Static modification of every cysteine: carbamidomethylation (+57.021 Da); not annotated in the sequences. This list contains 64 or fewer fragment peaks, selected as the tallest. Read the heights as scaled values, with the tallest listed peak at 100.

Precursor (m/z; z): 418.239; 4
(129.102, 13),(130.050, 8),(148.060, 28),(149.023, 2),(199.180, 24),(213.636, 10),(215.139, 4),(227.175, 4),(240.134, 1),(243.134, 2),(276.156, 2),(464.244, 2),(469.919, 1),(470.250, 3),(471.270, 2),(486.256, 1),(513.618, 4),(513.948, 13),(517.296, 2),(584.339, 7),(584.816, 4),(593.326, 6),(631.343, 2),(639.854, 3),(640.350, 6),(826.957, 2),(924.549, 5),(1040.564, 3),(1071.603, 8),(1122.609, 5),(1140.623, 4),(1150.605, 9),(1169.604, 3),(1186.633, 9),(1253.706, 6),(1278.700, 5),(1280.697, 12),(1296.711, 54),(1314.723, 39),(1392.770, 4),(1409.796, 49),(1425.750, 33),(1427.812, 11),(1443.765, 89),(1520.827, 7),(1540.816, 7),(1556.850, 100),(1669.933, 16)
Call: LLEKDRQNRLGAKE
P(correct): 99%
Calculated monoisotopic mass: 1668.9271 Da | Intensity explained: 68% | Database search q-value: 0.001 | From protein: Serine/threonine-protein kinase Sgk3 (SGK3, Q96BR1) | Protein's organism: Homo sapiens | Residues the ladder does not order: R6-R9, L10-A12
Annotated peaks: 148.060 (y1), 276.156 (y2), 517.296 (y5), 1071.603 (y9), 1186.633 (y10), 1314.723 (y11), 1443.765 (y12), 1556.850 (y13), 227.175 (b2), 130.050 (y1-H2O), 1169.604 (y10-NH3), 584.816 (y10-H2O 2+), 1296.711 (y11-H2O), 1425.750 (y12-H2O), 199.180 (a2), 1669.933 (precursor), 215.139 (internal LE-CO), 243.134 (internal LE), 486.256 (internal LEKD)

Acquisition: Taxon: Homo sapiens. Conditions of this sample: strain: Sf9 insect cells (expression host); material: purified recombinant Sgk3 protein; extract: GluC digest. Digestion protease: Glu-C. The instrument used was Q Exactive. The software merged each recognised isotope cluster into one peak at charge 1.